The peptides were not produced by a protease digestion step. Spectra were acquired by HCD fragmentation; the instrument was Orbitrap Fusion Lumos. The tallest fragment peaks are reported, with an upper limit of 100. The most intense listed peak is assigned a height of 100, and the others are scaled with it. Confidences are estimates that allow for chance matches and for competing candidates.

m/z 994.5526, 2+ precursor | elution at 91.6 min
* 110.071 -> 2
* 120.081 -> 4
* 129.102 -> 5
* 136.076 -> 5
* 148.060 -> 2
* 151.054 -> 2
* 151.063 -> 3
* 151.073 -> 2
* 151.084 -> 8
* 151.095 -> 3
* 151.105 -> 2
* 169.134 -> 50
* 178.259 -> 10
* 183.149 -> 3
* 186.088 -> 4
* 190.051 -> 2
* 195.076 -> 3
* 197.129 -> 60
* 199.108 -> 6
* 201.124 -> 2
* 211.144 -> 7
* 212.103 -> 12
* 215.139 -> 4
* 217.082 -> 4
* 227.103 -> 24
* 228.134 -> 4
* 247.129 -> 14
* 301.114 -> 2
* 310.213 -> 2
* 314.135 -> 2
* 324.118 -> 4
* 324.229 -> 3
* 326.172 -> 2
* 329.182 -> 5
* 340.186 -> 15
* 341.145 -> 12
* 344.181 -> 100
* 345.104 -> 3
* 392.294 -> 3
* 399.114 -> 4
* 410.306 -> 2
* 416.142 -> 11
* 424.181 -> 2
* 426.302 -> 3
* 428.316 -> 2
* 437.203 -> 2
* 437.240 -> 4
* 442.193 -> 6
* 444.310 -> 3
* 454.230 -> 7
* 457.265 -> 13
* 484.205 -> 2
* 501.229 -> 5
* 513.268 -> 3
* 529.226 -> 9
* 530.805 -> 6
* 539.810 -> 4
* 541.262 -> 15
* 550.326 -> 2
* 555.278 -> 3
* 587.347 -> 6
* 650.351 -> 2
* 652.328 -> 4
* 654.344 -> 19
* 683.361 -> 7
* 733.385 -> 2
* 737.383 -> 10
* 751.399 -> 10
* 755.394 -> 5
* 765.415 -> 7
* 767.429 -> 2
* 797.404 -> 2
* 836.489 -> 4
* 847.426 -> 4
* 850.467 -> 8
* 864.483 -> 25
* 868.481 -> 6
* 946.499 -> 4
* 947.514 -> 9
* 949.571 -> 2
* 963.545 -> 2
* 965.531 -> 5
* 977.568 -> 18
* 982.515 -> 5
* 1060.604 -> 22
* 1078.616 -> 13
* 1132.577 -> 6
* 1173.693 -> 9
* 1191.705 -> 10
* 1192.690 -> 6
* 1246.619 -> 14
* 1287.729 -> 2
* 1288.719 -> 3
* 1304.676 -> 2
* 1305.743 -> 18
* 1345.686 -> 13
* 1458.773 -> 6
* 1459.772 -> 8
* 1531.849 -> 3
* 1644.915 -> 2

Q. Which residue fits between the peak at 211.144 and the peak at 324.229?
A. Gap of 113.085 observed, consistent with residue mass 113.084 for leucine or isoleucine (L/I).

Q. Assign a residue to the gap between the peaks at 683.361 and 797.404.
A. Gap 114.043: asparagine (N), residue mass 114.043.

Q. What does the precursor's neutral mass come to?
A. 1987.091 Da, the result of (m/z minus 1.00728) times 2.

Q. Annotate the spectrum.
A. 148.060 -> y1+ +E, 247.129 -> y2+ +V, 344.181 -> y3+ +P, 457.265 -> y4+ +L, 683.361 -> y6+ +PE, 797.404 -> y7+ +N, 211.144 -> b2+ +LP, 324.229 -> b3+ +I, 550.326 -> b5+ +PE, 765.415 -> b7+ +SQ, 864.483 -> b8+ +V, 977.568 -> b9+ +I, 1078.616 -> b10+ +T, 1191.705 -> b11+ +I, 1305.743 -> b12+ +N, 1531.849 -> b14+ +PE, 1644.915 -> b15+ +L, 326.172 -> y3-H2O+, 1060.604 -> b10-H2O+, 1173.693 -> b11-H2O+, 1287.729 -> b12-H2O+, 1288.719 -> b12-NH3+, 183.149 -> a2+, 836.489 -> a8+, 949.571 -> a9+, 310.213 -> int. LPV, 314.135 -> int. PES, 329.182 -> int. TIN, 340.186 -> int. IPE, 341.145 -> int. NPE, 437.240 -> int. PIPE, 442.193 -> int. PESQ, 454.230 -> int. INPE, 541.262 -> int. PESQV, 652.328 -> int. PIPESQ, 654.344 -> int. PESQVI

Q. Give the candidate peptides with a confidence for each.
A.
- LPIPESQVITINPELPVE [near certain, 99%]